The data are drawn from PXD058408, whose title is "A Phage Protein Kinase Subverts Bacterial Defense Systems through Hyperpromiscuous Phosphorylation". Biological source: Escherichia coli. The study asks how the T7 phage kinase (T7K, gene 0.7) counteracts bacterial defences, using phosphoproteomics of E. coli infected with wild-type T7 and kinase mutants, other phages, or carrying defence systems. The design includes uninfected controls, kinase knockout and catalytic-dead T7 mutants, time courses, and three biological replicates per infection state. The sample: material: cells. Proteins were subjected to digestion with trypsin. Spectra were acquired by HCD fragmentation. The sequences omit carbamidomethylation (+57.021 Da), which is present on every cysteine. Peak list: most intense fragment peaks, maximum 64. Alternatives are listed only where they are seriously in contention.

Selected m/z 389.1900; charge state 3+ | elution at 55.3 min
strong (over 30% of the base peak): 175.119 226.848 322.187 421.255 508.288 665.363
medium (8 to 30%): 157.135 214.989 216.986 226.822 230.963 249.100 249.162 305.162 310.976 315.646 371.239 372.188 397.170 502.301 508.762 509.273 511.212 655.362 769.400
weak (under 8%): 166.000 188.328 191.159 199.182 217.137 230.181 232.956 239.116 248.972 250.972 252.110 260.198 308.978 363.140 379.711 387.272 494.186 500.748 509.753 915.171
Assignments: 175.119: y1, 322.187: y2, 421.255: y3, 508.288: y4, 655.362: y5, 769.400: y6, 397.170: b3, 511.212: b4, 305.162: y2-NH3, 508.762: y8-H2O^2, 494.186: b4-NH3
Putative peptide: MQHNFSVFR [firm]
Modifications: none
Molecular formula: C52H76N16O13S
Monoisotopic mass: 1164.5498 Da
Matched intensity: 37%
Backbone bonds with an ion: 6 of 8
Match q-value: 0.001
Organism: Escherichia coli
Specificity: one end was not made by the enzyme